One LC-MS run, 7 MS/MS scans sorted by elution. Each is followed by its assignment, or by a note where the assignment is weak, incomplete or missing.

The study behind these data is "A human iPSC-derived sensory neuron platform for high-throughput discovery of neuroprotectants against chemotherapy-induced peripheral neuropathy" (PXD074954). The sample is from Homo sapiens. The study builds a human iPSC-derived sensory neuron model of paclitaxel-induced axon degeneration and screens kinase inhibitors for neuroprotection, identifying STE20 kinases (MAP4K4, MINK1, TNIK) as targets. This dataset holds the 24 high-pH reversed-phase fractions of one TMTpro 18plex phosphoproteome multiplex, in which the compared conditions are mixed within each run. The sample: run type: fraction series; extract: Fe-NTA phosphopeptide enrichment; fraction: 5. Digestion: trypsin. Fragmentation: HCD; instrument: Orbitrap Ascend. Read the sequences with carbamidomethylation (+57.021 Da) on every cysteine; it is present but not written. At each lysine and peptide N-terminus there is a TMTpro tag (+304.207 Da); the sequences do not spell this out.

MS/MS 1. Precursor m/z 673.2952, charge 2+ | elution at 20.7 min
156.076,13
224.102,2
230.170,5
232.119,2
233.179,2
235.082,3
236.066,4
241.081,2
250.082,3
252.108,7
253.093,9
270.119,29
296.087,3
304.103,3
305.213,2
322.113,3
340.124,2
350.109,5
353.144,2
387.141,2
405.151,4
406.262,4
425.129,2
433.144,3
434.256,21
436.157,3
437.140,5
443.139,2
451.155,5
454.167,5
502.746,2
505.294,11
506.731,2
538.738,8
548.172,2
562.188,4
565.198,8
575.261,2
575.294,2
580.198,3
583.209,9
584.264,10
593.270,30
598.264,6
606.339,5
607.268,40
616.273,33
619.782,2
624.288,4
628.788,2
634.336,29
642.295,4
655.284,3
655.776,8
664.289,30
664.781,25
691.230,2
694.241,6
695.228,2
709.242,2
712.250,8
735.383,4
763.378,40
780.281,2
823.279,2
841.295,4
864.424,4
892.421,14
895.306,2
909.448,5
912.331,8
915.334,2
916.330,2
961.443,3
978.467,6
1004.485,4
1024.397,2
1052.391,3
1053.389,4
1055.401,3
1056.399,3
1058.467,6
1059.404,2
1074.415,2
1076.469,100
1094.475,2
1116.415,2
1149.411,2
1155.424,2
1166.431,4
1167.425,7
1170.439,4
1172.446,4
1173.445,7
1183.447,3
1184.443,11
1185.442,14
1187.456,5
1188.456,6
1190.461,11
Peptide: unknown

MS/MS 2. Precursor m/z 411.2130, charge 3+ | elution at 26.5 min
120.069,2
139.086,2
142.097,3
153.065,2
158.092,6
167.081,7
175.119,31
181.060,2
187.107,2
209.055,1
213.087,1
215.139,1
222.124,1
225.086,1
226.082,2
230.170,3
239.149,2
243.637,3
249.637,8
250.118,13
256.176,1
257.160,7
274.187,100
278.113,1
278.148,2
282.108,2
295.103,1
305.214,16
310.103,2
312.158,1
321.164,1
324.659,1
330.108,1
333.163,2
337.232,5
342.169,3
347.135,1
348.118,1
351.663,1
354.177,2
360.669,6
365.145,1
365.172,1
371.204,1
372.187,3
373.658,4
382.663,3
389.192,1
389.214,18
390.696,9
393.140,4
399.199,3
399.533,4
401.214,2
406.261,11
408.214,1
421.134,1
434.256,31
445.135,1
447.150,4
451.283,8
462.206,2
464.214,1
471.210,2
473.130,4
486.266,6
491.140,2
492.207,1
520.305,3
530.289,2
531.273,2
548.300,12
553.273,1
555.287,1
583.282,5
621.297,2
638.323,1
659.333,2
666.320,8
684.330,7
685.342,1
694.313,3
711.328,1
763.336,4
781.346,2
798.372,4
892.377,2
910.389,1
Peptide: ENES(-18.01)PDVR - 85%
Protein match: THO complex subunit 1 (THOC1, Q96FV9) | Location: 557-564
Labelled peaks: 139.086: S(-18.01)P-CO internal, 158.092: y1-NH3, 167.081: S(-18.01)P internal, 175.119: y1, 213.087: PD internal, 243.637: y4 2+, 256.176: y2-H2O, 257.160: y2-NH3, 274.187: y2, 278.148: y5 2+, 282.108: S(-18.01)PD internal, 305.214: intact tag, 312.158: PDV internal, 371.204: y3-H2O, 372.187: y3-NH3, 389.214: y3, 406.261: a1, 434.256: b1, 486.266: y4, 520.305: a2, 530.289: b2-H2O, 531.273: b2-NH3, 548.300: b2, 555.287: y5, 659.333: b3-H2O, 666.320: y6-H2O, 684.330: y6, 781.346: y7-NH3, 798.372: y7

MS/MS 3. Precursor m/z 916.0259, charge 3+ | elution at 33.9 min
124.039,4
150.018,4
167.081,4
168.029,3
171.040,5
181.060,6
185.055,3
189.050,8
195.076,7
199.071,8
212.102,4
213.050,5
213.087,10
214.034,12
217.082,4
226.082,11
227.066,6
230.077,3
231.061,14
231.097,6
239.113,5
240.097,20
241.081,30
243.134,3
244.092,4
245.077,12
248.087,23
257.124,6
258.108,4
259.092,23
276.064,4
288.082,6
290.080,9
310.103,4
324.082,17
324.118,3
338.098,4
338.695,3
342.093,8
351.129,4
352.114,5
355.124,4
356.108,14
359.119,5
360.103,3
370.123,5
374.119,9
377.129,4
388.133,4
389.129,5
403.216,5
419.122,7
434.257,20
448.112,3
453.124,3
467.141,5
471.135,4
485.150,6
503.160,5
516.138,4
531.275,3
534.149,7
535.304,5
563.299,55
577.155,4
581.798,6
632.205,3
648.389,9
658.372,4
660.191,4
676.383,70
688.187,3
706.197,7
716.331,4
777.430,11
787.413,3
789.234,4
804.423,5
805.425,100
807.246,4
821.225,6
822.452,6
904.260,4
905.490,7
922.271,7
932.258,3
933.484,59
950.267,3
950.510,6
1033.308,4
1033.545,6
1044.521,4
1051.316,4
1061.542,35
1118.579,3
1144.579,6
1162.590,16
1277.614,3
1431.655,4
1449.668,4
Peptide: EELEQQTDGDCEEDEEEEND - 99%
Protein match: Translocation protein SEC62 (SEC62, Q99442) | Location: 369-388 | Peptide ends: one end was not made by the enzyme
Labelled peaks: 199.071: TD-H2O internal, 217.082: TD internal, 226.082: EN-H2O internal, 227.066: ED-H2O internal, 230.077: y2-H2O, 231.061: y2-NH3, 231.097: EE-CO internal, 240.097: EQ-H2O internal, 241.081: EE-H2O internal, 243.134: EL internal, 244.092: EN internal, 245.077: ED internal, 248.087: y2, 257.124: QQ internal, 258.108: EQ internal, 259.092: EE internal, 276.064: DC internal, 288.082: DGD internal, 290.080: CE internal, 356.108: EED-H2O internal, 359.119: y3-H2O, 360.103: y3-NH3, 370.123: EEE-H2O internal, 374.119: EED internal, 377.129: y3, 388.133: EEE internal, 389.129: TDGD internal, 419.122: CEE internal, 434.257: b1, 448.112: DGDC internal, 503.160: EEDE internal, 534.149: DCEE internal, 535.304: a2, 563.299: b2, 648.389: a3, 658.372: b3-H2O, 676.383: b3, 777.430: a4, 787.413: b4-H2O, 805.425: b4, 905.490: a5, 933.484: b5, 1033.545: a6, 1044.521: b6-NH3, 1061.542: b6, 1144.579: b7-H2O, 1162.590: b7, 1277.614: b8, 1431.655: b10-H2O, 1449.668: b10

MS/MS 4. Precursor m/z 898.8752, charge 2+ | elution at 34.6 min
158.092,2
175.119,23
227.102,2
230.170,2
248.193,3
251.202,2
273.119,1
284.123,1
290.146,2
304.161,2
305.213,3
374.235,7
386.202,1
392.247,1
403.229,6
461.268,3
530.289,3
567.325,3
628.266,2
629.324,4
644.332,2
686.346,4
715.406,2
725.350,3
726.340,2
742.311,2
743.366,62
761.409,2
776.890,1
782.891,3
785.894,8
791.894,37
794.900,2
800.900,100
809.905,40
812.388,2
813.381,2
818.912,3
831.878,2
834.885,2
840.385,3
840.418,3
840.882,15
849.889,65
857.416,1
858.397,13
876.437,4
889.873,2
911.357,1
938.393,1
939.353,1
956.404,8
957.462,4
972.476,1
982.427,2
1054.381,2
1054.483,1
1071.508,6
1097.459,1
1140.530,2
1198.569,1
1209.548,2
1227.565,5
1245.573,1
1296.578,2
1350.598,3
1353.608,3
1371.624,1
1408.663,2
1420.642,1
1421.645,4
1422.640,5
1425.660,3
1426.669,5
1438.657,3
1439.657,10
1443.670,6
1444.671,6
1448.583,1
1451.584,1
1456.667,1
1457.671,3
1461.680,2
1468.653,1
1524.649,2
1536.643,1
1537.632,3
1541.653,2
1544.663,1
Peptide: SS(+79.97)S(+79.97)NVN(+0.98)GGPELDR - 90%
Protein match: Serine/threonine-protein kinase DCLK2 (DCLK2, Q8N568) | Location: 360-372
Labelled peaks: 158.092: y1-NH3, 175.119: y1, 273.119: y2-NH3, 284.123: GPE internal, 290.146: y2, 305.213: intact tag, 386.202: y3-NH3, 392.247: b1, 403.229: y3, 461.268: b2-H3PO4, 628.266: b3-H3PO4, 629.324: y5, 686.346: y6, 725.350: y7-H2O, 726.340: y7-NH3, 742.311: b4-H3PO4, 743.366: y7, 840.385: y8-H2O, 849.889: precursor-H3PO4 2+, 858.397: y8, 889.873: precursor-H2O 2+, 911.357: a5, 939.353: b5, 956.404: b6-H3PO4, 957.462: y9, 1054.381: b6, 1054.483: y10-NH3, 1071.508: y10, 1140.530: y11-H3PO4, 1524.649: b12-H3PO4

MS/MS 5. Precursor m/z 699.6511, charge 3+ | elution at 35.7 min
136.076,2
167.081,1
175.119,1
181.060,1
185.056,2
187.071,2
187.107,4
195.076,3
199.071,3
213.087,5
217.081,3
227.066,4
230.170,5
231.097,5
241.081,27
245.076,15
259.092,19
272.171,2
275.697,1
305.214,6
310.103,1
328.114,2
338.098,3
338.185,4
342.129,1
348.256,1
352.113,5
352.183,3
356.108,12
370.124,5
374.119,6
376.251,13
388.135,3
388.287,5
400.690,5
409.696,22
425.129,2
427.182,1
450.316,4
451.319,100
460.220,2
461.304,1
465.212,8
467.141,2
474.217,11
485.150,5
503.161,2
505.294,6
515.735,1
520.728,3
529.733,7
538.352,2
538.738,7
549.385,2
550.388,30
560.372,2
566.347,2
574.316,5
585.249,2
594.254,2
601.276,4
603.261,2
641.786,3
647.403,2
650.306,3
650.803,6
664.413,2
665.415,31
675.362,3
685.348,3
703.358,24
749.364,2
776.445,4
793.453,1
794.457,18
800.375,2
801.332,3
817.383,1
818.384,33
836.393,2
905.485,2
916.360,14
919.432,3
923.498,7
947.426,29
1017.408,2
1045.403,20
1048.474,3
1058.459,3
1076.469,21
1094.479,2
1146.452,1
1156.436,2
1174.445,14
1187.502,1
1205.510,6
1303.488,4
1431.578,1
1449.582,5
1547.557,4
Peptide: AES(+79.97)EDEEEEDVK - 99%
Protein match: Nucleophosmin (NPM1, P06748) | Location: 123-134 | Peptide ends: one end was not made by the enzyme
Labelled peaks: 217.081: ED-CO internal, 227.066: ED-H2O internal, 231.097: EE-CO internal, 241.081: EE-H2O internal, 245.076: ED internal, 259.092: EE internal, 275.697: y2 2+, 305.214: intact tag, 348.256: a1, 356.108: EDE-H2O internal, 370.124: EEE-H2O internal, 374.119: EDE internal, 376.251: b1, 388.135: EEE internal, 451.319: y1, 503.161: EDEE internal, 505.294: b2, 550.388: y2, 574.316: b3-H3PO4, 647.403: y3-H2O, 665.415: y3, 703.358: b4-H3PO4, 776.445: y4-H2O, 794.457: y4, 801.332: b4, 818.384: b5-H3PO4, 905.485: y5-H2O, 916.360: b5, 923.498: y5, 947.426: b6-H3PO4, 1017.408: a6, 1045.403: b6, 1076.469: b7-H3PO4, 1146.452: a7, 1156.436: b7-H2O, 1174.445: b7, 1205.510: b8-H3PO4, 1303.488: b8, 1449.582: b10-H3PO4, 1547.557: b10

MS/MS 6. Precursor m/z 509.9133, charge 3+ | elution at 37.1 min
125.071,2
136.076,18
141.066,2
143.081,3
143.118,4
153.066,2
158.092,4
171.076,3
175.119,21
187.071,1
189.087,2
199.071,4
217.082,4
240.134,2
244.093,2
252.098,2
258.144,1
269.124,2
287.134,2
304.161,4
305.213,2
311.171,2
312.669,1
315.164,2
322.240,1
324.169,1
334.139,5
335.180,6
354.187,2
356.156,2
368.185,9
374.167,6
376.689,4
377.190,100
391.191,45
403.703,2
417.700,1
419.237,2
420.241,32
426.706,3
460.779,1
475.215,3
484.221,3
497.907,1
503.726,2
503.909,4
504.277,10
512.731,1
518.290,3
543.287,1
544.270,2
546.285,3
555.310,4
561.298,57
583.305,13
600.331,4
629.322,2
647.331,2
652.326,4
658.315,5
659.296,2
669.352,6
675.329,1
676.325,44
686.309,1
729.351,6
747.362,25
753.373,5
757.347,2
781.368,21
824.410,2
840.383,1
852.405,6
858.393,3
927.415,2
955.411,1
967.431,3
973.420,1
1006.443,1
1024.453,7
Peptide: DYS(-18.01)EADGLSER - 50% or DYSE(-18.01)ADGLSER - 35%
Protein match: Band 4.1-like protein 1 (EPB41L1, Q9H4G0) | Location: 67-77
Labelled peaks for the first candidate: 136.076: imm Y, 158.092: y1-NH3, 171.076: S(-18.01)E-CO internal, 175.119: y1, 187.071: AD internal, 189.087: SE-CO internal, 199.071: S(-18.01)E internal, 217.082: SE internal, 240.134: GLS-H2O internal, 244.093: ADG internal, 258.144: GLS internal, 287.134: y2-NH3, 304.161: y2, 305.213: intact tag, 374.167: y3-NH3, 391.191: y3, 420.241: b1, 503.909: precursor-H2O 3+, 504.277: y4, 543.287: y5-H2O, 544.270: y5-NH3, 555.310: a2, 561.298: y5, 583.305: b2, 652.326: b3, 658.315: y6-H2O, 659.296: y6-NH3, 676.325: y6, 729.351: y7-H2O, 747.362: y7, 753.373: a4, 781.368: b4, 824.410: a5, 852.405: b5, 858.393: y8-H2O, 927.415: y9-H2O, 967.431: b6, 1006.443: b7-H2O, 1024.453: b7

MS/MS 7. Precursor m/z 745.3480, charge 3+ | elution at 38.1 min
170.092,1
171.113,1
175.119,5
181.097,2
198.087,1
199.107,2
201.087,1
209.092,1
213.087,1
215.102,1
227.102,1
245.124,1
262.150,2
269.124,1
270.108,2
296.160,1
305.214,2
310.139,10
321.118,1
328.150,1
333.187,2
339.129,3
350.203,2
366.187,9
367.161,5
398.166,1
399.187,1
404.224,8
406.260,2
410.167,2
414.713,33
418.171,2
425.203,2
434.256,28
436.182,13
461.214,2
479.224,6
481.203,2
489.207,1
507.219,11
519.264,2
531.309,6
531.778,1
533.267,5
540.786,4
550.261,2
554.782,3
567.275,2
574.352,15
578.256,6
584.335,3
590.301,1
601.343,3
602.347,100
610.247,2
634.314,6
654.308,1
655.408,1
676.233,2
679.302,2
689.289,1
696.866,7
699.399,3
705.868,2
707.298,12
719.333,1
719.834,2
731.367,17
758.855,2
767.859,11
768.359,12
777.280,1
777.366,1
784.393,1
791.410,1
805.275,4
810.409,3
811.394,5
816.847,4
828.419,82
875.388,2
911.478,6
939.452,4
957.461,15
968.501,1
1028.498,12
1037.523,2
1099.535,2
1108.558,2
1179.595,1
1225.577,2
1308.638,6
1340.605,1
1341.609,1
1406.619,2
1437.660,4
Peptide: EPAPPN(+0.98)GS(+79.97)AAEPPTEAASR - 90%
Protein match: Paralemmin-1 (PALM, O75781) | Location: 339-357
Labelled peaks: 171.113: PT-CO internal, 175.119: y1, 181.097: PT-H2O internal, 199.107: PT internal, 201.087: AE internal, 209.092: EP-H2O internal, 213.087: PN(+0.98) internal, 227.102: EP internal, 245.124: y2-NH3, 262.150: y2, 270.108: PN(+0.98)G internal, 296.160: PPT internal, 305.214: intact tag, 310.139: PPN(+0.98) internal, 328.150: PTE internal, 333.187: y3, 366.187: y7 2+, 367.161: PPN(+0.98)G internal, 399.187: PTEA internal, 404.224: y4, 406.260: a1, 414.713: y8 2+, 425.203: EPPT internal, 434.256: b1, 531.309: b2, 533.267: y5, 567.275: PPTEAA internal, 574.352: a3, 584.335: b3-H2O, 602.347: b3, 634.314: y6, 699.399: b4, 719.333: y15-H3PO4 2+, 719.834: y15-H3PO4 2+ isotope, 731.367: y7, 767.859: y16-H3PO4 2+, 768.359: y16-H3PO4 2+ isotope, 810.409: y8-H2O, 811.394: y8-NH3, 816.847: y16 2+, 828.419: y8, 911.478: b6, 939.452: y9-H2O, 957.461: y9, 968.501: b7, 1028.498: y10, 1037.523: b8-H3PO4, 1099.535: y11, 1108.558: b9-H3PO4, 1179.595: b10-H3PO4, 1225.577: y13-H3PO4, 1308.638: b11-H3PO4, 1340.605: y14-H3PO4, 1341.609: y14-H3PO4 isotope, 1406.619: b11, 1437.660: y15-H3PO4